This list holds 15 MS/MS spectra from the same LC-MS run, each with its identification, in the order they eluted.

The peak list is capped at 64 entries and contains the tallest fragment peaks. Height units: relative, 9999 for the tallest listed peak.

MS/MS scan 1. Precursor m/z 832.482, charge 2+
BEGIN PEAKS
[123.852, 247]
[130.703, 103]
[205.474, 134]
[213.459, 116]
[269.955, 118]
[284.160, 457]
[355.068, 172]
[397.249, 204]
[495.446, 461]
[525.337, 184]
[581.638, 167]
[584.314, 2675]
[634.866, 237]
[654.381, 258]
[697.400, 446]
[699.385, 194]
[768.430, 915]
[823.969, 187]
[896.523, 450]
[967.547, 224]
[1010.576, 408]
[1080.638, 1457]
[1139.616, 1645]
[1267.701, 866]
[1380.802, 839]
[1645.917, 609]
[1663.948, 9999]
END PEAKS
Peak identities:
precursor	1663.948
y5	584.314
y10	1139.616
b10	1080.638
b7	768.430
y11	1267.701
y12	1380.802
b3	284.160
b8	896.523
y6	697.400
y9	1010.576
b6	654.381
b9	967.547
b4	397.249
precursor-NH3++	823.969
b5	525.337
Call: SPVLKENKAIPQSPR
Confidence in the match: 0.99
Calculated monoisotopic mass: 1662.9417 Da
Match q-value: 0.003

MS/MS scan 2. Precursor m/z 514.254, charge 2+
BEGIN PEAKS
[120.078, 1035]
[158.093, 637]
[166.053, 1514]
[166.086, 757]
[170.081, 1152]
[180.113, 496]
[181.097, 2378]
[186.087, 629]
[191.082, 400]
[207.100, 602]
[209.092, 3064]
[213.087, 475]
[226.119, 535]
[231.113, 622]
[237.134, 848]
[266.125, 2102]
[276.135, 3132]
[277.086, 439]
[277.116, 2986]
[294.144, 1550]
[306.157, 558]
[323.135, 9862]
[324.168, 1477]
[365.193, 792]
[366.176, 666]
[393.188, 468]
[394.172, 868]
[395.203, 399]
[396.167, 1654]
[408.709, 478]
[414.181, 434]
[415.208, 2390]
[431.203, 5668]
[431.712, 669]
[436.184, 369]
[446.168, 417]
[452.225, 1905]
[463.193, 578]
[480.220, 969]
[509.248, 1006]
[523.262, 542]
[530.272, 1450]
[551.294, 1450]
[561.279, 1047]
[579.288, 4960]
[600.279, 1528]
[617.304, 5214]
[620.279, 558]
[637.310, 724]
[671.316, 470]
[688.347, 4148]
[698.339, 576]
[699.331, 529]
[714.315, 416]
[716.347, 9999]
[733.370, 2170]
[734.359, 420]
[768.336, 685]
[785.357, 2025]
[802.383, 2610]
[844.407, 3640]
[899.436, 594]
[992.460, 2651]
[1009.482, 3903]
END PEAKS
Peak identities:
b7-H2O	716.347
b3-NH3	323.135
y3	431.203
y5	617.304
b6-H2O	579.288
y6	688.347
b8-H2O	844.407
y2-H2O	276.135
b2-NH3	209.092
y2-NH3	277.116
y7	802.383
internal-HQ	266.125
y7-NH3	785.357
internal-SVHQ	452.225
y2	294.144
y5-NH3	600.279
internal-SVH	324.168
y4	530.272
b5-H2O	480.220
b4-NH3	394.172
internal-VH	237.134
internal-VHQ	365.193
y1	166.086
b8++	431.712
internal-NA-CO	158.093
internal-NA	186.087
y8	899.436
internal-SVH-H2O	306.157
b2	226.119
y6-NH3	671.316
b4-H2O	393.188
y3-NH3	414.181
b7	734.359
internal-ASVH	395.203
Call: QPNASVHQF
Confidence in the match: 0.99
Calculated monoisotopic mass: 1026.4883 Da
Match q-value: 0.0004

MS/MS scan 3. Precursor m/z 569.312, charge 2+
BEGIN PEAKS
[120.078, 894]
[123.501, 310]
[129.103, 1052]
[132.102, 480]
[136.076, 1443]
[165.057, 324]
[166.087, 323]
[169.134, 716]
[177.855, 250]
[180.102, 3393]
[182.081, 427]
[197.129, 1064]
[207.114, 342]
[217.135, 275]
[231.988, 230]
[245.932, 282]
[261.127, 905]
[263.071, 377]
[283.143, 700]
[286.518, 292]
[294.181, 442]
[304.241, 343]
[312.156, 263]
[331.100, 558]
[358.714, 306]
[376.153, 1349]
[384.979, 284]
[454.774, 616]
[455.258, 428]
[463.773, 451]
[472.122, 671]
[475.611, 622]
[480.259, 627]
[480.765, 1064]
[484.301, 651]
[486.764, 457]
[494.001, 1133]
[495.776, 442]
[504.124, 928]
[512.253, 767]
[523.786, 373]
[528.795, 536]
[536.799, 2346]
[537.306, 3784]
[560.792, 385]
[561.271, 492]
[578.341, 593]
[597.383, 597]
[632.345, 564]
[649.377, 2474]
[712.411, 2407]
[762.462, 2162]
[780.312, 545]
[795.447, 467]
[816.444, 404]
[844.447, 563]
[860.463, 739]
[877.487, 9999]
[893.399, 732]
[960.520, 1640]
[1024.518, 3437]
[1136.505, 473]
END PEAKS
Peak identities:
y7	877.487
precursor-CH4SO++	537.306
y8	1024.518
y5	649.377
y6	762.462
y8-CH4SO	960.520
b3	376.153
b2-CH4SO	197.129
b2	261.127
imm. F	120.078
y7-NH3	860.463
internal-ARQK	484.301
y4	578.341
y5-NH3	632.345
b8++	486.764
y2	294.181
precursor-NH3++	560.792
internal-M[+15.9949]D	263.071
y1	166.087
b3-CH4SO	312.156
Call: LM[+15.9949]DLARQKF
Confidence in the match: 0.99
Calculated monoisotopic mass: 1136.6012 Da
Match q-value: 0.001

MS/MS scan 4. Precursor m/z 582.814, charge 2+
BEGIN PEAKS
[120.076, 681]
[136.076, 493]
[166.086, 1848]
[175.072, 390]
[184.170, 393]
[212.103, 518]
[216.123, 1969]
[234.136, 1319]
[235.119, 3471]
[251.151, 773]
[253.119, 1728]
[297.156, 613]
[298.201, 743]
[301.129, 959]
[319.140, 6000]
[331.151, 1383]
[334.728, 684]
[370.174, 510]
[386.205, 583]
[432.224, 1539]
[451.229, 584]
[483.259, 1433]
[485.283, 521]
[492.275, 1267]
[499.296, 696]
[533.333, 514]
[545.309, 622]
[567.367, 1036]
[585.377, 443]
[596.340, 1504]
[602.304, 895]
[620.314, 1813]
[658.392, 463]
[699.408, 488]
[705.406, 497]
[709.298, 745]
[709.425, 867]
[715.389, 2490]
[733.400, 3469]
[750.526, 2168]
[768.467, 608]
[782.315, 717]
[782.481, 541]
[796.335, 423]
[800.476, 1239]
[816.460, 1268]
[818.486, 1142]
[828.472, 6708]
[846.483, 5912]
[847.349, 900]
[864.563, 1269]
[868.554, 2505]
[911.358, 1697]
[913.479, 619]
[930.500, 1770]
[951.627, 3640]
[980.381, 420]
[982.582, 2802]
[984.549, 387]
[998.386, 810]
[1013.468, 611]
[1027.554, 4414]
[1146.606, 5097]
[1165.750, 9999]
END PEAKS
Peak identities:
b8-H2O	828.472
y2	319.140
b8	846.483
y9	1027.554
b2	235.119
b7	733.400
b7-H2O	715.389
b6	620.314
y8	930.500
y3	432.224
internal-PNSAII	596.340
internal-PNSAI	483.259
b3-H2O	331.151
y7	816.460
b9++	492.275
a8	818.486
y2-H2O	301.129
b6-H2O	602.304
internal-LH	251.151
y4	545.309
y8-NH3	913.479
internal-NSAI	386.205
internal-PN	212.103
internal-PNSA	370.174
a7	705.406
imm. Y	136.076
y5	658.392
Call: HPNSAIILHY
Confidence in the match: 0.99
Calculated monoisotopic mass: 1163.6087 Da
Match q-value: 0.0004

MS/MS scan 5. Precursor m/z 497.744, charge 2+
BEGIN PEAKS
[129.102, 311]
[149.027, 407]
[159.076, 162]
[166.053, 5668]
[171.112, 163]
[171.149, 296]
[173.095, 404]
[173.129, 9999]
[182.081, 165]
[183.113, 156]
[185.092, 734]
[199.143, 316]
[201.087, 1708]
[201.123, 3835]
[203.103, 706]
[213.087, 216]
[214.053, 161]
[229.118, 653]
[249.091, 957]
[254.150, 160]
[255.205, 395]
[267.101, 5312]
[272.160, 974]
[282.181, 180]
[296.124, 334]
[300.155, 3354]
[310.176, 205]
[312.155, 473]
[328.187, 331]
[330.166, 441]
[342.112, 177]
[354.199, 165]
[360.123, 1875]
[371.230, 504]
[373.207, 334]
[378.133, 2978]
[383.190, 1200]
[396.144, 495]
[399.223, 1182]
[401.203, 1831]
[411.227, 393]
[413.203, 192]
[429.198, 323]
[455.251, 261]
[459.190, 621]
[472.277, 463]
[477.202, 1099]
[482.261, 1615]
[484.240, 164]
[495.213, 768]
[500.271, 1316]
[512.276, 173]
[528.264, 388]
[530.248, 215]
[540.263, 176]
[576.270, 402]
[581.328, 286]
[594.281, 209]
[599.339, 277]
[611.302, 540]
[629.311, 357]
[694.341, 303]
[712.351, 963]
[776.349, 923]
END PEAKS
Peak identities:
a2	173.129
y1	166.053
y2	267.101
b2	201.123
internal-VAE	300.155
y3-H2O	378.133
b4	401.203
internal-AE	201.087
b5-H2O	482.261
b5	500.271
b4-H2O	383.190
internal-VAEV	399.223
y4-H2O	477.202
b3	272.160
y2-H2O	249.091
y7-H2O	776.349
y4	495.213
y2-CH4SO	203.103
internal-EV	229.118
y3	396.144
internal-VET-H2O	312.155
a5	472.277
internal-VET	330.166
y5-H2O	576.270
a4	373.207
internal-EVV	328.187
internal-VV	199.143
internal-VV-CO	171.149
b6-H2O	581.328
b6	599.339
y5	594.281
internal-EVV-H2O	310.176
internal-VA	171.112
b3-H2O	254.150
b2-H2O	183.113
Call: TVAEVVETM[+15.9949]
Confidence in the match: 0.99
Calculated monoisotopic mass: 993.4689 Da
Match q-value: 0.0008

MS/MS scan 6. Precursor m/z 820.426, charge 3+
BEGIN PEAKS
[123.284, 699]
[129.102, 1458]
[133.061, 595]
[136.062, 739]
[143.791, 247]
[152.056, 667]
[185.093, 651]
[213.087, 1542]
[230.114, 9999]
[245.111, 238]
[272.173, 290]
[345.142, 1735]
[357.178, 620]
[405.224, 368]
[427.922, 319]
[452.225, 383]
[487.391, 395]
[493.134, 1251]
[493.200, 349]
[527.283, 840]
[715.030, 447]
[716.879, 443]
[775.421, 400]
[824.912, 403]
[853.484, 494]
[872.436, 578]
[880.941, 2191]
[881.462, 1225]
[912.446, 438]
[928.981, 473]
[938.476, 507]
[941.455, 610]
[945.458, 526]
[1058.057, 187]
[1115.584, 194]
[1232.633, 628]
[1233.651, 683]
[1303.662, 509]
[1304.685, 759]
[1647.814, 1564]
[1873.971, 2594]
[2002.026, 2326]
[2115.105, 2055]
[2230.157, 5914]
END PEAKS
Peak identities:
y2	230.114
b20	2230.157
b17	1873.971
b18	2002.026
b16++	880.941
b19	2115.105
y3	345.142
b15	1647.814
y2-NH3	213.087
b11	1232.633
internal-QID	357.178
y1	133.061
b16-NH3++	872.436
b12	1303.662
b17-NH3++	928.981
b7	775.421
b4	405.224
b20++	1115.584
b19++	1058.057
Call: GPIHKNQKDDVAQTDLLQIDPN
Confidence in the match: 0.99
Calculated monoisotopic mass: 2458.2452 Da
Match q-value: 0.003

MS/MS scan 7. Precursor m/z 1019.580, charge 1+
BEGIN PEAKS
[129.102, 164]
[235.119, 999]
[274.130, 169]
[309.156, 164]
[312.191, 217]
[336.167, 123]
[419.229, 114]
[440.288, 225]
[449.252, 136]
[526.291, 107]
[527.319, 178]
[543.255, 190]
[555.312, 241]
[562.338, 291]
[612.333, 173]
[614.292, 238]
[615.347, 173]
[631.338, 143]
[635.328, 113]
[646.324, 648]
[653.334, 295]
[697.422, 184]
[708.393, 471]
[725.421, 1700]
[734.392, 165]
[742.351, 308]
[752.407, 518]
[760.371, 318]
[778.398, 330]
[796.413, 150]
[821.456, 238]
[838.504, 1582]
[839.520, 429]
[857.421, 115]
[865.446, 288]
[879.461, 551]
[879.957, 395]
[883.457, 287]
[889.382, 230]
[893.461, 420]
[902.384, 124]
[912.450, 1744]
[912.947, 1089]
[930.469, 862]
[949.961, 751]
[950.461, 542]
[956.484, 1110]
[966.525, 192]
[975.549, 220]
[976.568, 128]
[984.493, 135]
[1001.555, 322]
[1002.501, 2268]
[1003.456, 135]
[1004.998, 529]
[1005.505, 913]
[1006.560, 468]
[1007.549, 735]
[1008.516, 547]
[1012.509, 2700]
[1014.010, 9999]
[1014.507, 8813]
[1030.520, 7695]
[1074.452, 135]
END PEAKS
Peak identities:
b7	725.421
b8	838.504
y6	708.393
precursor-H2O	1001.555
b5	555.312
b4	440.288
b3	312.191
a7	697.422
a5	527.319
b6	612.333
Call: TPIKDGILY
Confidence in the match: 0.90
Calculated monoisotopic mass: 1018.5699 Da
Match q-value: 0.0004

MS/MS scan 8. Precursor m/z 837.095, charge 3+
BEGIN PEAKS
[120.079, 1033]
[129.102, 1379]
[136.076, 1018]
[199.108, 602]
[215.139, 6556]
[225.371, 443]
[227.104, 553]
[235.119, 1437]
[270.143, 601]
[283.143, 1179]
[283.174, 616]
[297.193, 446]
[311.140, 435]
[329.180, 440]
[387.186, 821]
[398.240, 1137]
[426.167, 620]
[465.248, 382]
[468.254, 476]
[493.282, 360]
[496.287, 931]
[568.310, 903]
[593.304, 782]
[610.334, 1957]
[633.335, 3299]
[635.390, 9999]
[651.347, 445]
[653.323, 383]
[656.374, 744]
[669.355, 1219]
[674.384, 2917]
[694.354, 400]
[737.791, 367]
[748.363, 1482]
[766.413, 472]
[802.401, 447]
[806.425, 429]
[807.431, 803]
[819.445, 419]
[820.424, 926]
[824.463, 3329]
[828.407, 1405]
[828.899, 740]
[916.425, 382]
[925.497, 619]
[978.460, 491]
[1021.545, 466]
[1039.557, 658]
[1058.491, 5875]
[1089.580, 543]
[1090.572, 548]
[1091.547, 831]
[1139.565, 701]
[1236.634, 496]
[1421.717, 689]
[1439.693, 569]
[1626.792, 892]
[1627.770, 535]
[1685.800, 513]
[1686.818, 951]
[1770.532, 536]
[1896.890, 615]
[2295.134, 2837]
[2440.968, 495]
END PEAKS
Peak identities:
y2	215.139
y8	824.463
b22	2295.134
internal-PGKNVN	610.334
b7	669.355
b4	398.240
imm. F	120.079
b16 isotope	1686.818
internal-PGKNV	496.287
internal-PAKPSS	568.310
y8-NH3	807.431
b22-NH3++	1139.565
y10	1039.557
y9	925.497
internal-PGK	283.174
b2	199.108
b3	270.143
b16	1685.800
b12	1236.634
b8	766.413
y10-H2O	1021.545
internal-PAK	297.193
b7-H2O	651.347
y3	329.180
b13-H2O++	653.323
Call: TPAKPSSPPPEFSFNTPGKNVNPV
Confidence in the match: 0.90
Calculated monoisotopic mass: 2508.2649 Da
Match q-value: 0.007

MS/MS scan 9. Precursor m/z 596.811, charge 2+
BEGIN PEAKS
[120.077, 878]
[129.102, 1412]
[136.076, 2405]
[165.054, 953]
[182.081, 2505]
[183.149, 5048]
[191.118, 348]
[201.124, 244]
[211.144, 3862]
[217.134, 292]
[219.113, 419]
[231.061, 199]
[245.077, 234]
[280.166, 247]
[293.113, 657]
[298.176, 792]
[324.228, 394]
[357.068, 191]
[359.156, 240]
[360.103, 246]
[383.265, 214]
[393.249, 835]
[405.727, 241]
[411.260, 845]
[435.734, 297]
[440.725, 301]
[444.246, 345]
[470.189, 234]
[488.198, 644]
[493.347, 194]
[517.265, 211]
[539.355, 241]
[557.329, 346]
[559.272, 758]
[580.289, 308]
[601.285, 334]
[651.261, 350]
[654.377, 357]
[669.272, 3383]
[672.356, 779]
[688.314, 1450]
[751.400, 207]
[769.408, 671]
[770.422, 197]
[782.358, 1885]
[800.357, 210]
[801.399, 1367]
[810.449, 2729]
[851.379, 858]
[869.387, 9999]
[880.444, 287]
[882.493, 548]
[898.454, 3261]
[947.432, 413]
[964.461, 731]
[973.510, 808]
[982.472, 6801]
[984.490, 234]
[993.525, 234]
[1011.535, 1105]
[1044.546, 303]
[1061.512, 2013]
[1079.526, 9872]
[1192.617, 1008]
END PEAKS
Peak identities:
y7	869.387
y9	1079.526
y8	982.472
a2	183.149
b2	211.144
y5	669.272
y1	182.081
imm. Y	136.076
y9-H2O	1061.512
y6	782.358
b9	1011.535
y7-H2O	851.379
b4	411.260
b4-H2O	393.249
internal-PLS	298.176
y8-H2O	964.461
y2-H2O	293.113
internal-KDDE	488.198
b8	882.493
b3	324.228
internal-PLSIKD	654.377
y5-H2O	651.261
internal-SIKD	444.246
internal-PLS-H2O	280.166
internal-DDE	360.103
internal-LS	201.124
internal-PLSIK	539.355
internal-KDD	359.156
internal-DE	245.077
b9-H2O	993.525
a4	383.265
internal-DD	231.061
Call: LPLSIKDDEY
Confidence in the match: 0.99
Calculated monoisotopic mass: 1191.6023 Da
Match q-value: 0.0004

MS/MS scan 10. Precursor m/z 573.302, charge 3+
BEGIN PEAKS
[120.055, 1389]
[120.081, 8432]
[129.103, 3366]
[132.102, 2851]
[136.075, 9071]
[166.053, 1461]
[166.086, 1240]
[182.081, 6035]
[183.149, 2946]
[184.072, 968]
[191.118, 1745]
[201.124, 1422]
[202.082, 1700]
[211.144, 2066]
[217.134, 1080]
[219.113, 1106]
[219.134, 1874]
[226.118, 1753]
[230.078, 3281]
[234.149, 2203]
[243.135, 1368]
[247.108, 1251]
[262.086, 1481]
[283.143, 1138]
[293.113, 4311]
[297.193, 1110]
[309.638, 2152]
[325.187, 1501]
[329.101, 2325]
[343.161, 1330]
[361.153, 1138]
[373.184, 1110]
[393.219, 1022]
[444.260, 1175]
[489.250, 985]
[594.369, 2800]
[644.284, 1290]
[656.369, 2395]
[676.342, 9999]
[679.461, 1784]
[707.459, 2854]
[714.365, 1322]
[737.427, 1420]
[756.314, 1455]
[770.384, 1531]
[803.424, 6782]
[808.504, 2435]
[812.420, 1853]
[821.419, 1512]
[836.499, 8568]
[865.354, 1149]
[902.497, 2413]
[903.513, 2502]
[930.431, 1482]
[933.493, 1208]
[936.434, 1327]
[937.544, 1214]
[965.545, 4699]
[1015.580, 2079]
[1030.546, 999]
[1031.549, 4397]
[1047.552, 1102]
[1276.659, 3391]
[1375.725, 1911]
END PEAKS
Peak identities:
y7	803.424
y11	1276.659
b2	230.078
y8	902.497
y9	1015.580
y12	1375.725
a2	202.082
b3	343.161
Call: NDIVNM[+15.9949]LVGNKIDKE
Confidence in the match: 0.90
Calculated monoisotopic mass: 1716.8716 Da
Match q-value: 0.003

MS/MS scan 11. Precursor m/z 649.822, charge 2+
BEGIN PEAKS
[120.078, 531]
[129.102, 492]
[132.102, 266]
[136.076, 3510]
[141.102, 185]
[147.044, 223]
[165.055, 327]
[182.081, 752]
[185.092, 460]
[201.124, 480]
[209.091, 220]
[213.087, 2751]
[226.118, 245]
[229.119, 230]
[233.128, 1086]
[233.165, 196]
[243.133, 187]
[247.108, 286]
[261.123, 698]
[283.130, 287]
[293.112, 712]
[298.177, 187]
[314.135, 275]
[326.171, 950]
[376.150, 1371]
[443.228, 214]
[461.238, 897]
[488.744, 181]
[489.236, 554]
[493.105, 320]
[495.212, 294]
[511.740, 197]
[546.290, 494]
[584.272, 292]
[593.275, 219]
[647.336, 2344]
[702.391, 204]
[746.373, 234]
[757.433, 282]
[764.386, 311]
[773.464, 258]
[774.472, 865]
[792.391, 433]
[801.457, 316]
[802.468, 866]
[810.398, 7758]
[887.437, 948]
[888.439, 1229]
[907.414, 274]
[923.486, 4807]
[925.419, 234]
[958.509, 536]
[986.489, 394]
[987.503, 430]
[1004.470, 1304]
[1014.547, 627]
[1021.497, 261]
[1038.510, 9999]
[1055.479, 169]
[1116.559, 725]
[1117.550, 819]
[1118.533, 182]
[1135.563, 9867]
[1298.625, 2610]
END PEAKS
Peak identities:
y8	1038.510
y9	1135.563
y6	810.398
y7	923.486
imm. Y	136.076
internal-PD	213.087
precursor	1298.625
y5	647.336
b3	376.150
a2	233.128
internal-PDI	326.171
a4	461.238
y9-H2O	1117.550
b2	261.123
b4	489.236
y4	546.290
internal-DI-CO	201.124
internal-PD-CO	185.092
y6-H2O	792.391
b9++	584.272
y1	132.102
y8-NH3	1021.497
internal-DI	229.119
y2-H2O	243.133
y9-NH3	1118.533
Call: YPDIYTREEL
Confidence in the match: 0.99
Calculated monoisotopic mass: 1297.6190 Da
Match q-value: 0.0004

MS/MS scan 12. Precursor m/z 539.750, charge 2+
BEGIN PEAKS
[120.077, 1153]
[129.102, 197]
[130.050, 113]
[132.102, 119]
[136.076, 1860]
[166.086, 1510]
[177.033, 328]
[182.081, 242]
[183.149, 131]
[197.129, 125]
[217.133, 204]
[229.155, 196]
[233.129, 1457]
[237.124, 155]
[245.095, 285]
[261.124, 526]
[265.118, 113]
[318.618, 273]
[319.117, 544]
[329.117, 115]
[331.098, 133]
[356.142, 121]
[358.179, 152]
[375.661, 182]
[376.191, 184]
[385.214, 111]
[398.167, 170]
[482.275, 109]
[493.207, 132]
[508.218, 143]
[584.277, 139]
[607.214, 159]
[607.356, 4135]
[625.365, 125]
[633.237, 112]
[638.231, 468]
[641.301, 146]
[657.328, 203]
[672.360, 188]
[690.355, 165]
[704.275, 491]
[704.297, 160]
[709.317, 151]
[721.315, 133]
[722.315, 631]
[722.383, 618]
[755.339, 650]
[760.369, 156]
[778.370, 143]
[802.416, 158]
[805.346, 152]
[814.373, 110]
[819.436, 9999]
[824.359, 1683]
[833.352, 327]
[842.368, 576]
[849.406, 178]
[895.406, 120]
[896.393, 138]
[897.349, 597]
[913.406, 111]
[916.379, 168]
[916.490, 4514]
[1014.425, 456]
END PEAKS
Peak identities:
b8-H2O	824.359
y1	166.086
b7	755.339
b8	842.368
b9-CH4SO	849.406
y2	237.124
b3	358.179
b6	641.301
b8-CH4SO	778.370
b5	584.277
y7	721.315
a2	183.149
b9-H2O	895.406
b9	913.406
a8	814.373
Call: LPM[+15.9949]PEGNSAF
Confidence in the match: 0.90
Calculated monoisotopic mass: 1077.4801 Da
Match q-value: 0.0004

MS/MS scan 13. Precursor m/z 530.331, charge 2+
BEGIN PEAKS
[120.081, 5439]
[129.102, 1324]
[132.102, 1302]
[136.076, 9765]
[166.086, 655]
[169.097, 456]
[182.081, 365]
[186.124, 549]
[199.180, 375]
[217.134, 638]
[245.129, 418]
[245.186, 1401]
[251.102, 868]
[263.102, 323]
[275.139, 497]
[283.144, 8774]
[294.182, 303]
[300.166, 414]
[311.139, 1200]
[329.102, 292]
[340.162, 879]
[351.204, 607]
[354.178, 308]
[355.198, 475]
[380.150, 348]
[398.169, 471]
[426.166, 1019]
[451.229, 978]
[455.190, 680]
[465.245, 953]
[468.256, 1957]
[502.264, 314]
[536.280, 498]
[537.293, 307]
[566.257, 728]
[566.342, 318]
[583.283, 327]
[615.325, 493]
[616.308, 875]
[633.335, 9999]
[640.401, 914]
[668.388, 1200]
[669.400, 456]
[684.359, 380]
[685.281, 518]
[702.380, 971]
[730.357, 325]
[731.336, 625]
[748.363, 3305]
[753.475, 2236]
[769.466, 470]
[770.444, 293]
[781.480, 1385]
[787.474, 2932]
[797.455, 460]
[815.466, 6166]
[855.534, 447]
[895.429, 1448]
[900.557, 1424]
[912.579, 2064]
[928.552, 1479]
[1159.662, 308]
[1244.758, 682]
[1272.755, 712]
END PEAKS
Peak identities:
b7	815.466
imm. F	120.081
a7	787.474
y8	912.579
b8	928.552
a8	900.557
y2	245.186
y1	132.102
b6	702.380
a2	217.134
internal-PEK	355.198
b7-H2O	797.455
b2	245.129
b4	502.264
Call: FPEKSLLLL
Confidence in the match: 0.99
Calculated monoisotopic mass: 1058.6376 Da
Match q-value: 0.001
Probable co-eluting peptide: YFDPANGKF, 2+, precursor 529.75. Ions: y1 166.086, y2 294.182, b2 311.139, y3 351.204, b3 426.166, y4 465.245, y5 536.280, y6 633.335, y7 748.363, y8 895.429

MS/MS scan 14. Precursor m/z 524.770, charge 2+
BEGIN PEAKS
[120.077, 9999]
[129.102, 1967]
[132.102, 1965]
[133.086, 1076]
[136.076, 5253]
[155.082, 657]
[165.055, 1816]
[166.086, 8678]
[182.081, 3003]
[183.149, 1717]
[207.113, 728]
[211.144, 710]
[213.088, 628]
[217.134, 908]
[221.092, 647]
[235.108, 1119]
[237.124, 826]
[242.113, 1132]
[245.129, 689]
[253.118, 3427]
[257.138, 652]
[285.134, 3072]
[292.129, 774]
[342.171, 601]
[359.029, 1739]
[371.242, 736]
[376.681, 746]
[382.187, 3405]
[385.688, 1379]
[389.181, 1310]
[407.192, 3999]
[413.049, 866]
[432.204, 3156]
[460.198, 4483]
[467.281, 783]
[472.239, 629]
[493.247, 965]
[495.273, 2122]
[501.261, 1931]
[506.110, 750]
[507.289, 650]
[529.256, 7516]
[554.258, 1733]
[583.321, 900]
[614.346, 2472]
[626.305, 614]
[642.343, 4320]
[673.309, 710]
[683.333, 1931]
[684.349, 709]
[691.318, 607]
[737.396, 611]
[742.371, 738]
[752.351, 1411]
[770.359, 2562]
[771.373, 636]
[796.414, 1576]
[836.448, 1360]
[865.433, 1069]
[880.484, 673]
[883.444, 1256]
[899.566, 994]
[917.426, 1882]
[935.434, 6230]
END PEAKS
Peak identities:
y1	166.086
internal-PFHF	529.256
y8	935.434
b5	642.343
y4	407.192
y2	253.118
internal-PFH	382.187
internal-FHF	432.204
a5	614.346
b4	495.273
internal-PFHFPG	683.333
y8-H2O	917.426
y5	554.258
a2	183.149
b7	796.414
y4-H2O	389.181
b8	883.444
internal-PGS	242.113
y2-H2O	235.108
b8-H2O	865.433
y3-H2O	292.129
b2	211.144
y6-H2O	673.309
internal-PFHFP	626.305
y6	691.318
Call: LPFHFPGSF
Confidence in the match: 0.99
Calculated monoisotopic mass: 1047.5178 Da
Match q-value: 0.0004

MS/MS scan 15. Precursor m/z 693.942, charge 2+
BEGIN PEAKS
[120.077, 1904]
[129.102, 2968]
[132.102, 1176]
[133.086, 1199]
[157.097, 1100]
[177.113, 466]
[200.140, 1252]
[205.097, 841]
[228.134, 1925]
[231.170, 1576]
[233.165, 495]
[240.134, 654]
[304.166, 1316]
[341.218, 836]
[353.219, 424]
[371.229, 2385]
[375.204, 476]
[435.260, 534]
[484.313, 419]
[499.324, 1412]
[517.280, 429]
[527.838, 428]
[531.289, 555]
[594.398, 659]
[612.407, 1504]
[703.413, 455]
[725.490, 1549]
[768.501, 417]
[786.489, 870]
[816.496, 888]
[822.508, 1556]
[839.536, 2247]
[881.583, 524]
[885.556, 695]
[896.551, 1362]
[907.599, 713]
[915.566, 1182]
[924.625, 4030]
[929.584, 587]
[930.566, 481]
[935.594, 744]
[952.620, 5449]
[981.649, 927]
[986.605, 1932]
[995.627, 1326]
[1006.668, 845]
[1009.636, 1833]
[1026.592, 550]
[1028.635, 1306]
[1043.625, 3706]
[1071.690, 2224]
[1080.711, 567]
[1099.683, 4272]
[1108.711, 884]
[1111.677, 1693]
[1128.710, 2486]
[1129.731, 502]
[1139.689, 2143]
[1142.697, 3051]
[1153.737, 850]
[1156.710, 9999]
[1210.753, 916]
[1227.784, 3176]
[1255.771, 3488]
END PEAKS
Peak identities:
b10	1156.710
b8	952.620
b9	1099.683
a8	924.625
b11	1255.771
a11	1227.784
internal-GV-CO	129.102
a10	1128.710
b3	371.229
b7	839.536
a9	1071.690
b10-NH3	1139.689
internal-LN	228.134
y2	231.170
b7-NH3	822.508
b6	725.490
b5	612.407
b4	499.324
internal-FGV	304.166
internal-LN-CO	200.140
y1	132.102
internal-GV	157.097
internal-FG	205.097
internal-ILN	341.218
b8-NH3	935.594
b5-H2O	594.398
b2-H2O	240.134
y4	435.260
y10	1129.731
internal-NIF	375.204
b3-H2O	353.219
internal-EIKI	484.313
Call: KEIKILNIFGVI
Confidence in the match: 0.99
Calculated monoisotopic mass: 1385.8646 Da
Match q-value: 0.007

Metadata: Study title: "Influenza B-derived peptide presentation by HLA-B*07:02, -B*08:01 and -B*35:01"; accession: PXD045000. Source species: Homo sapiens. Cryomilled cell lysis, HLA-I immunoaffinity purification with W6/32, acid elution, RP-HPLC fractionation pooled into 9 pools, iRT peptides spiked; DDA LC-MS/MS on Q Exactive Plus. Recorded for this sample: strain: C1R.B*35:01; material: B-lymphoblastoid cells; genotype: transfected with HLA-B*35:01; treatment: uninfected; extract: HLA class I peptides immunopurified with W6/32 antibody; fraction: pool 9. The experiment did not involve protease digestion of the sample.